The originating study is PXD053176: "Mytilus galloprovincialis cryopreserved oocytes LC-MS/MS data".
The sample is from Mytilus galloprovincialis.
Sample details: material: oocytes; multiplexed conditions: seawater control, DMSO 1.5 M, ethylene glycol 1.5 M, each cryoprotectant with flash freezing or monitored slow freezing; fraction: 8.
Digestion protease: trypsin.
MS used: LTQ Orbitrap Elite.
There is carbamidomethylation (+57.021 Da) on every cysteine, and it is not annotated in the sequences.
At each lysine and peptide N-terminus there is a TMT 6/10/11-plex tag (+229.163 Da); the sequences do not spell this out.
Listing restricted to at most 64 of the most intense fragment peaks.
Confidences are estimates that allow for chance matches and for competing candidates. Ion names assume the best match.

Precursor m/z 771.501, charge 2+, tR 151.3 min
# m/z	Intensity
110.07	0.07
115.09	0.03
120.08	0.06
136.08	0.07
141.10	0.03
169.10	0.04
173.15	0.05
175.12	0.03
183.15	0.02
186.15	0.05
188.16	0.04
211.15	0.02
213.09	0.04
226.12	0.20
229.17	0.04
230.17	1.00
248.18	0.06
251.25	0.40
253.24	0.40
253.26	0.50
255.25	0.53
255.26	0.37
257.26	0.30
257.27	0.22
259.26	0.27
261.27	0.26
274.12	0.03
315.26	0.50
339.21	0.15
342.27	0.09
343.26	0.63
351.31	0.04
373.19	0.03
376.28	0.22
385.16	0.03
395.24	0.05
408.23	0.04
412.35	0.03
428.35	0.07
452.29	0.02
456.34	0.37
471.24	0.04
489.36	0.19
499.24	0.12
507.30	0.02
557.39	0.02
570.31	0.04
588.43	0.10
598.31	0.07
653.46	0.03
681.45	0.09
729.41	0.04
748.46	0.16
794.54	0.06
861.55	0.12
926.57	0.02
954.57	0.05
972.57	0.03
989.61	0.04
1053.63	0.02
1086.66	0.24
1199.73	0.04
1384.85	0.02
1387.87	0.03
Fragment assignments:
ion	m/z
y1+	376.28
y2+	489.36
y3+	588.43
y4+	748.46
y5+	861.55
y6+	989.61
y7+	1086.66
b1+	343.26
b2+	456.34
b4+	681.45
b5+	794.54
b6+	954.57
b7+	1053.63
y6-NH3+	972.57
a1+	315.26
a2+	428.35
a4+	653.46
LPQ internal	339.21
LCV internal	373.19
LPQL internal	452.29
PQLC internal	499.24
PQLCV internal	598.31
cleaved tag	230.17
Best hit: ILPQLCVIK, very high, 99%
PTMs: only the fixed ones
Calculated mass: 1540.9781 Da
Share of listed intensity explained: 48%
Bonds covered: 8 of 8
Organism: Mytilus galloprovincialis
Measured neutral mass: 1540.987 Da
Order taken from the database: none